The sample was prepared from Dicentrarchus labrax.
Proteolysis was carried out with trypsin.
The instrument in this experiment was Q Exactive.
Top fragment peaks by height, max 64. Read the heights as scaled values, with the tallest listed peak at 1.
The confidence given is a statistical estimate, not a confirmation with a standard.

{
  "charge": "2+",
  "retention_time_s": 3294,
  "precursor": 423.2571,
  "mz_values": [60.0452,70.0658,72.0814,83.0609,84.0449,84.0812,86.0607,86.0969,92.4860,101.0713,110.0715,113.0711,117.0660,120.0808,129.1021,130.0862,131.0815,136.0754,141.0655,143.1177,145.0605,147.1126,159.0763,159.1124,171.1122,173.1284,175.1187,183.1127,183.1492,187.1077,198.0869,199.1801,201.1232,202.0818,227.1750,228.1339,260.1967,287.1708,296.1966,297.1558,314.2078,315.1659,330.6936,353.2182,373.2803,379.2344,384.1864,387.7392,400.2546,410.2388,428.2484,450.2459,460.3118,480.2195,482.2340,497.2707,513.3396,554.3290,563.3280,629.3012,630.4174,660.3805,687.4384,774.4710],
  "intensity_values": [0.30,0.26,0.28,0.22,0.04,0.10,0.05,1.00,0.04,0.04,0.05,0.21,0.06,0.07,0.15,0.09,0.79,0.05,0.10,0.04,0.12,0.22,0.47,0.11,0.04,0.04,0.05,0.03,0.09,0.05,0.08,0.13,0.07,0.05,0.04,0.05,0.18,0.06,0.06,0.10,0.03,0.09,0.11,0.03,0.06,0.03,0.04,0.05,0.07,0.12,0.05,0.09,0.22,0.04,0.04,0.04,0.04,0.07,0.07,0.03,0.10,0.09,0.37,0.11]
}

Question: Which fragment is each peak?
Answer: 147.1126 (y1 +K), 260.1967 (y2 +L), 373.2803 (y3 +L), 460.3118 (y4 +S), 630.4174 (y6 +GL), 687.4384 (y7 +G), 774.4710 (y8 +S), 387.7392 (y8(2+)), 159.0763 (b2 +AS), 129.1021 (y1-18), 130.0862 (y1-17), 141.0655 (b2-18), 198.0869 (b3-18), 131.0815 (a2), 117.0660 (int SG-28), 143.1177 (int GL-28), 145.0605 (int SG), 171.1122 (int GL), 173.1284 (int LS-28), 183.1127 (int LS-18), 199.1801 (int LL-28), 201.1232 (int LS), 202.0818 (int SGG), 227.1750 (int LL), 228.1339 (int GGL), 296.1966 (int LSL-18), 314.2078 (int LSL), 315.1659 (int SGGL), 60.0452 (imm S), 84.0812 (imm K-17), 86.0969 (imm L/I)

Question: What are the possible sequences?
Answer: ASGGLSLLK
Est. probability: 0.99

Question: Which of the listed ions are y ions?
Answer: y1, y2, y3, y4, y6, y7 and y8.

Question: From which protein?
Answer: Triokinase/FMN cyclase (tkfc, A0A8P4K830), residues 25 to 33.

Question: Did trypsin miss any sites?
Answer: Missed cleavages: none.